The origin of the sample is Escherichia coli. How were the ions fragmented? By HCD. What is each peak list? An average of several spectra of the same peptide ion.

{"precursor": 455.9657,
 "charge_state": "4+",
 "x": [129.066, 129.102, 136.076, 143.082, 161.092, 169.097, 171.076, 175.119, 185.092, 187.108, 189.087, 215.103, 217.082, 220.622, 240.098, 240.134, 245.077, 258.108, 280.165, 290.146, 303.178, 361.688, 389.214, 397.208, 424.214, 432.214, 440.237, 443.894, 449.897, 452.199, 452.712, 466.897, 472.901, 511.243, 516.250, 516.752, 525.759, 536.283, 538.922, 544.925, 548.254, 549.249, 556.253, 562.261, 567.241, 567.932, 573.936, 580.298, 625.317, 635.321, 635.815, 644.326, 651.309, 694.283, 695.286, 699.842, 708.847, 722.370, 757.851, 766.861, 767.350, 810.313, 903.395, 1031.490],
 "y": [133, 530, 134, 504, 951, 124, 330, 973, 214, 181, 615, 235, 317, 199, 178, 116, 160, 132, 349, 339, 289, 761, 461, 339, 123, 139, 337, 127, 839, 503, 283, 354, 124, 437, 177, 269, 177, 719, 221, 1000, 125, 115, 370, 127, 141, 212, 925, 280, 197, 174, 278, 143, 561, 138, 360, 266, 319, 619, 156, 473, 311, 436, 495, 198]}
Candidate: TSTDEQKKHDDFVDR (0.99)
PTMs: none; Formula: C75H117N23O30; Bonds covered: 12 of 14; Protein match: Serine/threonine kinase YeaG (yeaG, P0ACY3); Protein positions: 605-619; Species: Escherichia coli
Matched peaks: 161.092 a2, 171.076 b2-18, 175.119 y1, 187.108 internal-VD-28, 189.087 b2, 215.103 internal-VD, 217.082 internal-TD, 240.098 internal-EQ-18, 245.077 internal-DE, 258.108 internal-EQ, 389.214 y3, 452.199 y7^2, 472.901 y11^3, 511.243 b13^3, 516.250 y8^2, 536.283 y4, 544.925 y13^3, 573.936 y14^3, 580.298 y9^2, 635.321 y10-18^2, 635.815 y10-17^2, 644.326 y10^2, 651.309 y5, 699.842 y11-18^2, 708.847 y11^2, 903.395 y7, 1031.490 y8